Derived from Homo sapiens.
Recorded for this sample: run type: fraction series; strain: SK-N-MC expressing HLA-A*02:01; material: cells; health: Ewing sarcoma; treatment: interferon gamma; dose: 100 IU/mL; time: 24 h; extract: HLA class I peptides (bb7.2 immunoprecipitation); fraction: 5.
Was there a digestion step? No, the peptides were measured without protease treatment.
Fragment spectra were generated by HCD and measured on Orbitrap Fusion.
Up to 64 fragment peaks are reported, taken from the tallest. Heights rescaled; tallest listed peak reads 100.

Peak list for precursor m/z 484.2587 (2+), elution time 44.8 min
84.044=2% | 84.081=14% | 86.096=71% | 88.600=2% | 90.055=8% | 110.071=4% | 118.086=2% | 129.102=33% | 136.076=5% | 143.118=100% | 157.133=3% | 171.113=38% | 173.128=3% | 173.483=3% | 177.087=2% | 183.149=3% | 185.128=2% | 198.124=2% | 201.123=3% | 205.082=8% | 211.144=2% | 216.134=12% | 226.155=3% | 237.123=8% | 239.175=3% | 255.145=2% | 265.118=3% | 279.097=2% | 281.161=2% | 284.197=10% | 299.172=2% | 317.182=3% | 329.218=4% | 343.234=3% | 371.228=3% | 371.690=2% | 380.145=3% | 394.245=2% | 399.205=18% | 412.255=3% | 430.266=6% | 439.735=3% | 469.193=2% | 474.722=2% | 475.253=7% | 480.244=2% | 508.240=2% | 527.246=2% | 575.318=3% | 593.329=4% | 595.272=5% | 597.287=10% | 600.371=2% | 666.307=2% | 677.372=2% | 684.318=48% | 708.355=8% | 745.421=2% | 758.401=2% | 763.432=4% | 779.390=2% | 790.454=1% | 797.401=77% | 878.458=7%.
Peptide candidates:
1) GILSKTYDA (0.99)
Mods: none | Molecular formula: C43H70N10O15 | Calculated monoisotopic mass: 966.5022 Da | Precursor mass error: +0.7 ppm | Bonds covered: 7 of 8 | From protein: Lamina-associated polypeptide 2, isoform alpha (TMPO, P42166) | Residues: 616-624 | Taxon: Homo sapiens | Residues whose order the peaks leave open: G1-I2
Fragment annotation: 143.118 [a2]; 797.401 [y7]; 86.096 [imm. L/I]; 684.318 [y6]; 171.113 [b2]; 399.205 [y7^2+]; 84.081 [imm. K-NH3]; 216.134 [internal SK]; 284.197 [b3]; 597.287 [y5]; 205.082 [y2]; 237.123 [internal TY-CO]; 90.055 [y1]; 475.253 [p-H2O^2+]; 878.458 [b8]; 430.266 [internal LSKT]; 136.076 [imm. Y]; 763.432 [b7]; 329.218 [internal LSK]; 343.234 [a4]; 380.145 [internal TYD]; 173.128 [internal LS-CO]; 439.735 [b8^2+]; 317.182 [internal SKT]; 265.118 [internal TY]; 201.123 [internal LS]; 371.228 [b4]; 198.124 [internal SK-H2O]; 779.390 [y7-H2O]; 480.244 [internal SKTY]; 666.307 [y6-H2O]; 508.240 [internal KTYD]; 279.097 [internal YD]; 745.421 [b7-H2O]; 469.193 [y4]; 299.172 [internal SKT-H2O]; 600.371 [b6]